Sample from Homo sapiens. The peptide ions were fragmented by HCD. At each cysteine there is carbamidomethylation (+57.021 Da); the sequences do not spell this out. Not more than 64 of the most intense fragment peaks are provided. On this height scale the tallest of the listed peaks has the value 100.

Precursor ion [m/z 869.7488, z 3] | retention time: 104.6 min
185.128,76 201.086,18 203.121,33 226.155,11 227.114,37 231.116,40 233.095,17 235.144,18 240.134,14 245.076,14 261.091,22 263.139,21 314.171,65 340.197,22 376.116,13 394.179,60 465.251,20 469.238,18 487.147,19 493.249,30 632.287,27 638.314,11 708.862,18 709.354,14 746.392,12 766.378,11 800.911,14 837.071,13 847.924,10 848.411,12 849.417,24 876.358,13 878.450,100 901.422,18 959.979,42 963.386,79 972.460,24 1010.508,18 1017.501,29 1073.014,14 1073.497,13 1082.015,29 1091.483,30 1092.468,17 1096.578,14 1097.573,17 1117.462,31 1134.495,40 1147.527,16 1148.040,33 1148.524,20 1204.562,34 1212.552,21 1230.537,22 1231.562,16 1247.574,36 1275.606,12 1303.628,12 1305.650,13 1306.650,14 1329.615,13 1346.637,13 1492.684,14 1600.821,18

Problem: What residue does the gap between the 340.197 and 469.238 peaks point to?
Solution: With a residue mass of 129.043, glutamate (E) matches the gap of 129.041.

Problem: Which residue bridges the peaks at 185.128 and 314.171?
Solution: The separation is 129.043, consistent with glutamate (E) at residue mass 129.043.

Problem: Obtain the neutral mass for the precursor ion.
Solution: 2606.225 Da [(m/z − 1.00728) × 3].

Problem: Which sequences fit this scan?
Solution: LAEMEDYPAALQHQHQYLELAH, probability 99%

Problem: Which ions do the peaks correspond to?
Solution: 185.128 b2, 227.114 y2, 240.134 PAA internal, 314.171 b3, 340.197 y3, 376.116 MED internal, 469.238 y4, 638.314 y10^2+, 878.450 y15^2+, 959.979 y16^2+, 1010.508 y8, 1017.501 y17^2+, 1073.014 y18-H2O^2+, 1073.497 y18-NH3^2+, 1082.015 y18^2+, 1147.527 y19^2+, 1204.562 b11, 1247.574 y21^2+

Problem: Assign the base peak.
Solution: m/z 878.450 is y15^2+: the last 15 residues (PAALQHQHQYLELAH), charge 2+.

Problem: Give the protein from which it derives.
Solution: Tonsoku-like protein (TONSL, Q96HA7), residues 77 to 98.

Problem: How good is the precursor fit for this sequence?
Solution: Calculated m/z: 869.7481; error: +0.8 ppm.